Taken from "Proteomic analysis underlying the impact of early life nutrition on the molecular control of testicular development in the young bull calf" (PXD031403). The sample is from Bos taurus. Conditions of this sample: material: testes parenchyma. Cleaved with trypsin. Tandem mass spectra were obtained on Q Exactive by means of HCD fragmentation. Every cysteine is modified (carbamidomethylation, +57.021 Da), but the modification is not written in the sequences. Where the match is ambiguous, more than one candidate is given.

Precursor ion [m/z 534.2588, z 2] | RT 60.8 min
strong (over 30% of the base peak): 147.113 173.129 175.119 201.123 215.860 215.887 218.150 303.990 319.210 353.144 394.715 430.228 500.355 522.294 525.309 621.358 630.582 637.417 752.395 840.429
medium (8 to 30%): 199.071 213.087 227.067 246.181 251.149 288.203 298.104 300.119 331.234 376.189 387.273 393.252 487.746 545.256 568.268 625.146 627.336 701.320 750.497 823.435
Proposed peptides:
#1 EDAMVEFVK	firm
PTMs: none | Calculated monoisotopic mass: 1066.5005 Da | Error: +2.4 ppm | Backbone bonds with an ion: 7 of 8 | Source protein: Golgi resident protein GCP60 (ACBD3, F1MRE5) | Location: 155-163 | Neutral mass: 1066.503 Da
Interpreted peaks:
y1+: 147.11
b2-H2O+: 227.07
y2+: 246.18
b3-H2O+: 298.10
int(VEF): 376.19
y3+: 393.25
y4+: 522.29
y5+: 621.36
y6+: 752.40
y7+: 823.44